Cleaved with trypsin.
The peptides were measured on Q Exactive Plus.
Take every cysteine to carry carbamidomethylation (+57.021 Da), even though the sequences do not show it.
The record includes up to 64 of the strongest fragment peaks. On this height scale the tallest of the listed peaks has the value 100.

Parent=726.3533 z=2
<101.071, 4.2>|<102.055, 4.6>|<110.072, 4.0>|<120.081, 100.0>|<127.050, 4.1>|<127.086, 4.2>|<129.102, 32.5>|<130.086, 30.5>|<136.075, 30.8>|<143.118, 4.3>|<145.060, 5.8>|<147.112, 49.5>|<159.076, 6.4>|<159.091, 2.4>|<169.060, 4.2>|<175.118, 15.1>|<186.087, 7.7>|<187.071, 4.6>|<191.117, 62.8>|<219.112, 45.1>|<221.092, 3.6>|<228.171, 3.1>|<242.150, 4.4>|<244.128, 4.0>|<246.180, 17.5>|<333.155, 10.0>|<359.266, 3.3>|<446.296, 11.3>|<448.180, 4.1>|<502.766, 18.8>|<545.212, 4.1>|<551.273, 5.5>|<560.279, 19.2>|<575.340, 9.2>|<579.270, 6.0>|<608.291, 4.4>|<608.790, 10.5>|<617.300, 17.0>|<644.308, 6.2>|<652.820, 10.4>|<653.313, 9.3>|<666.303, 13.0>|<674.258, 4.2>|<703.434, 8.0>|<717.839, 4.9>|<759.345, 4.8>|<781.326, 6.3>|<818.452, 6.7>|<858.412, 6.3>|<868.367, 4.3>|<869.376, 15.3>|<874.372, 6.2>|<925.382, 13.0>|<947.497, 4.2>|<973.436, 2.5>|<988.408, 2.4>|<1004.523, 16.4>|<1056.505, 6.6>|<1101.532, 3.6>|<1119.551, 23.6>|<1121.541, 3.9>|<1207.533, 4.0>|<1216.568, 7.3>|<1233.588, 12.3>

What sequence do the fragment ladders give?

The neutral mass calculated from the precursor m/z 726.3533 and charge 2+ is 1450.692 Da.

y series, C-terminal end first, starting from the mass of water plus a proton (19.018):
y1 147.112: +128.094 = K
y2 246.180: +99.068 = V
y3 359.266: +113.086 = L/I
y4 446.296: +87.030 = S
y5 575.340: +129.044 = E
y6 703.434: +128.094 = K
y7 818.452: +115.018 = D
y8 947.497: +129.045 = E
y9 1004.523: +57.026 = G
y10 1119.551: +115.028 = perhaps D
y11 1233.588: +114.037 = N
Mass difference, last y ion to MH+: 218.11 = possibly A + F (order not shown)

b ladder (N-terminus first), start = proton (1.007):
b2 219.112: +218.105 = possibly A + F (order not shown)
b3 333.155: +114.043 = N
b4 448.180: +115.025 = perhaps D

Combined: [gap 218.105]N[gap 115.025]GEDKESLVK. These steps give only the mass of each gap. Mass does not tell L from I, so L stands for either.

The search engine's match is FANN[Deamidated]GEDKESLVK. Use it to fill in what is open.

The gap of 218.105 is FA, calculated 218.106.
The gap of 115.025 is N[Deamidated], calculated 115.027.
Whole peptide: calculated 1450.694 Da, measured 1450.692.

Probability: 0.99
Annotated peaks:
  102.055 Imm-E
  120.081 Imm-F
  129.102 y1-H2O
  130.086 y1-NH3
  147.112 y1
  159.076 int GE-CO
  169.060 int GE-H2O
  186.087 int AN
  187.071 int GE
  191.117 a2
  219.112 b2
  228.171 y2-H2O
  244.128 int DK
  246.180 y2
  333.155 b3
  359.266 y3
  446.296 y4
  448.180 b4
  502.766 y9++
  551.273 y10-H2O++
  560.279 y10++
  575.340 y5
  608.291 y11-H2O++
  608.790 y11-NH3++
  617.300 y11++
  652.820 y12++
  703.434 y6
  717.839 p-NH3++
  818.452 y7
  947.497 y8
  1004.523 y9
  1101.532 y10-H2O
  1119.551 y10
  1216.568 y11-NH3
  1233.588 y11